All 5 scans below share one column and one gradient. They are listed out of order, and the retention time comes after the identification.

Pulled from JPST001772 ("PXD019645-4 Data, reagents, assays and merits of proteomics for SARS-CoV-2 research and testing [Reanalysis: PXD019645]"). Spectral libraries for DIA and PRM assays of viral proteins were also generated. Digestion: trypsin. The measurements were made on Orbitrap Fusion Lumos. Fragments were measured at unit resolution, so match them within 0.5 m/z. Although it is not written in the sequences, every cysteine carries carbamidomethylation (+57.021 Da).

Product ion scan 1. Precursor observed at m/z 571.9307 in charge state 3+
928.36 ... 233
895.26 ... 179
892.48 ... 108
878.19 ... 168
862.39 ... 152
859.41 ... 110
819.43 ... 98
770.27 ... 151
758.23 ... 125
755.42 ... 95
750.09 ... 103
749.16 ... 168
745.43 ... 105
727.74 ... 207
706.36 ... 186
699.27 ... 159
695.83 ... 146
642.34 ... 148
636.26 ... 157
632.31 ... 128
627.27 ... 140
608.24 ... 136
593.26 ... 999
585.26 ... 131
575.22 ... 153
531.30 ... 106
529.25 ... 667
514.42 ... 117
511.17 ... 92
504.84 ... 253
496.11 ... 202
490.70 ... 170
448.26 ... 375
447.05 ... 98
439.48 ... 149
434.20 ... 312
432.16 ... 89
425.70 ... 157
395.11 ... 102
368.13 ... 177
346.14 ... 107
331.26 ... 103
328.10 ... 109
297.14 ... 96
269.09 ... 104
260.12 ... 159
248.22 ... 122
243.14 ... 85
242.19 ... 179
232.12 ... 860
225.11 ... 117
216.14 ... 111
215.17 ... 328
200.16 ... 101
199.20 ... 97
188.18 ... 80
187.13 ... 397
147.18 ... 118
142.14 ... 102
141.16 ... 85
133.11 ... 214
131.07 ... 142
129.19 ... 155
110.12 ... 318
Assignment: CVDDHMHLIPTM(ox)TK
Est. probability: 0.99
Marked peaks: 147.18 = y1; 248.22 = y2; 395.11 = y3; 593.26 = y5; 297.14 = y5²⁺; 706.36 = y6; 819.43 = y7; 727.74 = y12²⁺; 260.12 = b2; 627.27 = b5; 758.23 = b6; 895.26 = b7; 448.26 = b7²⁺; 504.84 = b8²⁺; 575.22 = y5-H2O; 133.11 = a1; 232.12 = a2; 110.12 = immonium H
RT (min): 7.1

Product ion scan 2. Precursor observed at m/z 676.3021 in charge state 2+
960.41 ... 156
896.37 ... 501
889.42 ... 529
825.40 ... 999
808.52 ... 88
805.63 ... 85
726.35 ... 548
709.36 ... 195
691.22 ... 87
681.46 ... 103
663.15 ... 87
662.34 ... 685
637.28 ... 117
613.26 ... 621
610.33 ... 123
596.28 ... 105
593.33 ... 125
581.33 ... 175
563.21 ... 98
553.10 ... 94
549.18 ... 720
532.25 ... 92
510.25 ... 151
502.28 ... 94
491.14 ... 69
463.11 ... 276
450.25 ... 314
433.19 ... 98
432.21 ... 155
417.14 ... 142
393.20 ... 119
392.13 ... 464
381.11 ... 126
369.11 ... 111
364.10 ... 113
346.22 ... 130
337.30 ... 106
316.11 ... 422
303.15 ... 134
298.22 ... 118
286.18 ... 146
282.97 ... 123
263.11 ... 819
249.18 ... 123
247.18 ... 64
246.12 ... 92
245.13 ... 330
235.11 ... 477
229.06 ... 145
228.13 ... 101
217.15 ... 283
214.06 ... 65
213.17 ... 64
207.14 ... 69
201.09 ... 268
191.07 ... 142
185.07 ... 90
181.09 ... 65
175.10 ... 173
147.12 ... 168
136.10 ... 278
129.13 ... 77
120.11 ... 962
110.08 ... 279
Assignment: FDEAYIYM(ox)QR
Est. probability: 0.99
Marked peaks: 175.10 = y1; 303.15 = y2; 450.25 = y3; 613.26 = y4; 726.35 = y5; 889.42 = y6; 960.41 = y7; 263.11 = b2; 392.13 = b3; 463.11 = b4; 286.18 = y2-NH3; 432.21 = y3-H2O; 596.28 = y4-NH3; 709.36 = y5-NH3; 245.13 = b2-H2O; 235.11 = a2; 364.10 = a3; 136.10 = immonium Y; 393.20 = b3 iso1
RT (min): 9.2

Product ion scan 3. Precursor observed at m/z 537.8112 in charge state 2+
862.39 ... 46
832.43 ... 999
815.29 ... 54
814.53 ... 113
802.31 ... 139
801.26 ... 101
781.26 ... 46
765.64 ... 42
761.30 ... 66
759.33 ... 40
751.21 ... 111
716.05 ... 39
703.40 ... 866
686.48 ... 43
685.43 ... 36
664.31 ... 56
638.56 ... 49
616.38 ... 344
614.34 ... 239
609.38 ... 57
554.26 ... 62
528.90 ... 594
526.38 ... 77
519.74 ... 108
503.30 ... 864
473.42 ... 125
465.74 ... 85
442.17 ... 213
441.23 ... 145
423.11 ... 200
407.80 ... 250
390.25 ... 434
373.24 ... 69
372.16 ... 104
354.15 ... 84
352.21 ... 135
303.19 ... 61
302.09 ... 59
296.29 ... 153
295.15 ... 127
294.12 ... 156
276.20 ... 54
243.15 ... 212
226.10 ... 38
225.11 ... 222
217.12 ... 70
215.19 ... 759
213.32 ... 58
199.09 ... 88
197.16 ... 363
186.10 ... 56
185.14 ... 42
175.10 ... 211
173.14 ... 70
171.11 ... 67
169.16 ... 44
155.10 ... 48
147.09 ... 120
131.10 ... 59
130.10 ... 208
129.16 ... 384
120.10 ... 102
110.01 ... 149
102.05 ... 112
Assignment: ELESIISKR
Est. probability: 0.99
Marked peaks: 175.10 = y1; 303.19 = y2; 390.25 = y3; 503.30 = y4; 616.38 = y5; 703.40 = y6; 352.21 = y6²⁺; 832.43 = y7; 473.42 = y8²⁺; 243.15 = b2; 372.16 = b3; 686.48 = y6-NH3; 225.11 = b2-H2O; 354.15 = b3-H2O; 441.23 = b4-H2O; 554.26 = b5-H2O; 102.05 = a1; 215.19 = a2; 528.90 = parent-H2O²⁺
RT (min): 6.6

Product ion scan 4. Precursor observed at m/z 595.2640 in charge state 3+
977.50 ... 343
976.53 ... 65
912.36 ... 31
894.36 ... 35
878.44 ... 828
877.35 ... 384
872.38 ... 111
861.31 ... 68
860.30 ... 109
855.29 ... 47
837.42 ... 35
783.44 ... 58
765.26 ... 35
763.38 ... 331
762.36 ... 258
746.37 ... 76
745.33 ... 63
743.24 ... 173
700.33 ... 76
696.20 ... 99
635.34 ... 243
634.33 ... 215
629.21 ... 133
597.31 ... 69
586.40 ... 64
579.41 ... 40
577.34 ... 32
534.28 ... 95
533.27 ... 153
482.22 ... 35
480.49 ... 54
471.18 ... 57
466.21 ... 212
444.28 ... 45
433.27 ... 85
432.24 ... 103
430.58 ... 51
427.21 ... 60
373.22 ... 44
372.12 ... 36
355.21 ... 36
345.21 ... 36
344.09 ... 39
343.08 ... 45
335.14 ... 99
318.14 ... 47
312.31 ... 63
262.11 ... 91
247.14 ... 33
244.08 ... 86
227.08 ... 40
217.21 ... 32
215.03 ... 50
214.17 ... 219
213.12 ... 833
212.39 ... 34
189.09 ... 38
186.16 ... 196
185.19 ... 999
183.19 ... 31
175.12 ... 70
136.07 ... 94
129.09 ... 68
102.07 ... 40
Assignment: KFGYTVSEENYMCR
Est. probability: 0.99
Marked peaks: 175.12 = y1; 335.14 = y2; 466.21 = y3; 629.21 = y4; 743.24 = y5; 372.12 = y5²⁺; 872.38 = y6; 597.31 = b5; 696.20 = b6; 783.44 = b7; 912.36 = b8; 318.14 = y2-NH3; 855.29 = y6-NH3; 136.07 = immonium Y
RT (min): 7.9

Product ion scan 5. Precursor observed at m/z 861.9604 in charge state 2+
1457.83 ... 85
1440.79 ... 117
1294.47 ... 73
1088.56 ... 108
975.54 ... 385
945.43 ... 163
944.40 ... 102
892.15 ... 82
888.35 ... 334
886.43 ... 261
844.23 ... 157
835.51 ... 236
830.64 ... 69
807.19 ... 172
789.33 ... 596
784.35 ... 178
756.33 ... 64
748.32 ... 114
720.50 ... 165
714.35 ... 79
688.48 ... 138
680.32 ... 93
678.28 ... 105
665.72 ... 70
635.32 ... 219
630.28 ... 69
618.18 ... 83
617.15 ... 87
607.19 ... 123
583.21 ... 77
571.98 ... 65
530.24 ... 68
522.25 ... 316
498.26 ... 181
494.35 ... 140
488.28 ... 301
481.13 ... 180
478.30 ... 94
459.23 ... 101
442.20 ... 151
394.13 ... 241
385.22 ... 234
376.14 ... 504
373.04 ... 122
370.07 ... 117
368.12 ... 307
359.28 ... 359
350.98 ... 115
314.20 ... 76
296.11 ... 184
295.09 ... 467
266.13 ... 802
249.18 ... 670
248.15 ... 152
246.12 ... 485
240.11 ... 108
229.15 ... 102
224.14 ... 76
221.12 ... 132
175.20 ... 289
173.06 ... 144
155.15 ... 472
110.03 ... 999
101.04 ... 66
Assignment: HQQQLLSVTAELEAR
Est. probability: 0.99
Marked peaks: 175.20 = y1; 246.12 = y2; 488.28 = y4; 688.48 = y6; 789.33 = y7; 888.35 = y8; 975.54 = y9; 1088.56 = y10; 1457.83 = y13; 266.13 = b2; 394.13 = b3; 522.25 = b4; 635.32 = b5; 748.32 = b6; 835.51 = b7; 229.15 = y2-NH3; 1440.79 = y13-NH3; 248.15 = b2-H2O; 249.18 = b2-NH3; 376.14 = b3-H2O; 720.50 = a6 or y13-H2O²⁺
RT (min): 10.1